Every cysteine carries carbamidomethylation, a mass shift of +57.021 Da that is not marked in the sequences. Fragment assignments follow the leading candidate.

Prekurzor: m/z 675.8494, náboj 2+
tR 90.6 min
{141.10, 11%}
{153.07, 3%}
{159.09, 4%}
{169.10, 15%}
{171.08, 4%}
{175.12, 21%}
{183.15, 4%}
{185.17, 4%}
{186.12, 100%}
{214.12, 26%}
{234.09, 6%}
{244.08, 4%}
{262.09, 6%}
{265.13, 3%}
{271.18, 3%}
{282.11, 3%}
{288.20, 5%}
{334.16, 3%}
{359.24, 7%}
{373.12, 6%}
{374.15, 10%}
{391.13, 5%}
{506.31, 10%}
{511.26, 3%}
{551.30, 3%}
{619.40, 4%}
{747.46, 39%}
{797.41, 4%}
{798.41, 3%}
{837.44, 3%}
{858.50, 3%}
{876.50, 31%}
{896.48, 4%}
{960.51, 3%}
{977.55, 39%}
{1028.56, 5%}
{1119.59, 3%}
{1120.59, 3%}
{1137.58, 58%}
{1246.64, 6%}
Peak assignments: y1 +R = 175.12; y2 +I = 288.20; y3 +A = 359.24; y4 +F = 506.31; y5 +L = 619.40; y7 +AG = 747.46; y8 +E = 876.50; y9 +T = 977.55; y10 +C = 1137.58; b2 +NV = 214.12; b3 +C = 374.15; y2-NH3 = 271.18; a2 = 186.12; int CT-CO = 234.09; int CT-H2O = 244.08; int CT = 262.09; int CTE-H2O = 373.12; int CTE = 391.13
Call: NVCTEAGLFAIR
Estimated probability: 99%
Mods: only the fixed ones
Matched intensity: 80%
Bonds covered: 9 of 11
Source protein: 26S proteasome regulatory ATPase subunit 10B (733024, Q1HPL0)
Taxon: Bombyx mori
Observed mass: 1349.684 Da
Residues the ladder does not order: N1-V2, A6-G7

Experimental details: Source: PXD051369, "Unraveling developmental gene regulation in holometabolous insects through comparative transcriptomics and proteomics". Biological source: Bombyx mori. The sample: material: whole animal; time: egg, freshly laid (white); stage: egg. Proteolytic enzyme: trypsin. Spectra from Orbitrap Exploris 480, fragmentation method HCD.